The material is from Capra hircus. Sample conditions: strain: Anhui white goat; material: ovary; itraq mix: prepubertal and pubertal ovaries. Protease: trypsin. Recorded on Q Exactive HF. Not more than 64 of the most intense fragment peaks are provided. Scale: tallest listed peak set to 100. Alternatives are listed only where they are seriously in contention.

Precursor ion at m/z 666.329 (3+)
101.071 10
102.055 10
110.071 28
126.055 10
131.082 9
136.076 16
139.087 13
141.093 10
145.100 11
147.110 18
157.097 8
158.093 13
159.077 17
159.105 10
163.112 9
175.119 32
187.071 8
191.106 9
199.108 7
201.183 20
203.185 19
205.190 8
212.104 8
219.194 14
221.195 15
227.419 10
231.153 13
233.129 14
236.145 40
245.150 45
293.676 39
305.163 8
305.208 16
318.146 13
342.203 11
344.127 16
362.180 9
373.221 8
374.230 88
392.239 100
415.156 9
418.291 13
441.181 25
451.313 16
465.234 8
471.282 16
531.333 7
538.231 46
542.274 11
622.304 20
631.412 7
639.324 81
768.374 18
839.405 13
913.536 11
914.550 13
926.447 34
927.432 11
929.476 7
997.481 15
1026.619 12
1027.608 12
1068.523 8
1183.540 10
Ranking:
1. [+304.2054]-SPPPMDAASAEPYGFR | 0.99
Mods: an iTRAQ 8-plex tag on the N-terminus | Molecular formula: C82[13C]7H133N22[15N]O27S | Calculated mass: 1995.9667 Da | Explained intensity: 44% | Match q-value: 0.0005 | Precursor neutral mass: 1995.965 Da | Peptide ends: one end was not made by the enzyme
Peak annotations: [(175.119, "y1"), (542.274, "y4"), (639.324, "y5"), (768.374, "y6"), (839.405, "y7"), (926.447, "y8"), (997.481, "y9"), (1068.523, "y10"), (1183.540, "y11"), (392.239, "b1"), (929.476, "b6"), (158.093, "y1-NH3"), (305.163, "y2-NH3"), (362.180, "y3-NH3"), (622.304, "y5-NH3"), (471.282, "b2-H2O"), (318.146, "PYG internal"), (344.127, "PMD internal"), (441.181, "PPMD internal"), (538.231, "PPPMD internal"), (102.055, "E immonium"), (136.076, "Y immonium")]